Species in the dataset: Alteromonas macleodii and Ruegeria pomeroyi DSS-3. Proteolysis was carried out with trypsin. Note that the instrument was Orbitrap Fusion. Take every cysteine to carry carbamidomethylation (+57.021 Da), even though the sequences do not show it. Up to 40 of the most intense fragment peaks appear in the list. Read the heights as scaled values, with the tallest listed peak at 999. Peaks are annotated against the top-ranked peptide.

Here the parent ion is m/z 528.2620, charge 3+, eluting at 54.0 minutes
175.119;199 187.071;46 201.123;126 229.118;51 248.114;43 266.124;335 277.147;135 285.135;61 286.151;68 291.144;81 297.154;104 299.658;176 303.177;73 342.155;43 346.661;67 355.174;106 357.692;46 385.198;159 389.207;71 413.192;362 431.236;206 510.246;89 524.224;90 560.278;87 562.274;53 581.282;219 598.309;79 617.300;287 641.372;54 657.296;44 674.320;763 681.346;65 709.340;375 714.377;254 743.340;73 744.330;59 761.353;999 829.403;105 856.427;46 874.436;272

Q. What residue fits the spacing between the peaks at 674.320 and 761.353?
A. gap=87.033; residue=serine (S); residue mass=87.032

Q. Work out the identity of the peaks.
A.
175.119: y1 +R
303.177: y2 +Q
431.236: y3 +Q
560.278: y4 +E
617.300: y5 +G
674.320: y6 +G
761.353: y7 +S
874.436: y8 +L
266.124: b3 +AGH
413.192: b4 +F
510.246: b5 +P
581.282: b6 +A
291.144: b6(2+)
709.340: b7 +Q
355.174: b7(2+)
286.151: y2-NH3
657.296: y6-NH3
743.340: y7-H2O
744.330: y7-NH3
856.427: y8-H2O
248.114: b3-H2O
346.661: b7-NH3(2+)
385.198: a4
681.346: a7
187.071: internal-GE
201.123: internal-LS
285.135: internal-HF
297.154: internal-PAQ
342.155: internal-GHF

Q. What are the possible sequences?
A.
1. AGHFPAQLSGGEQQR, probability 99%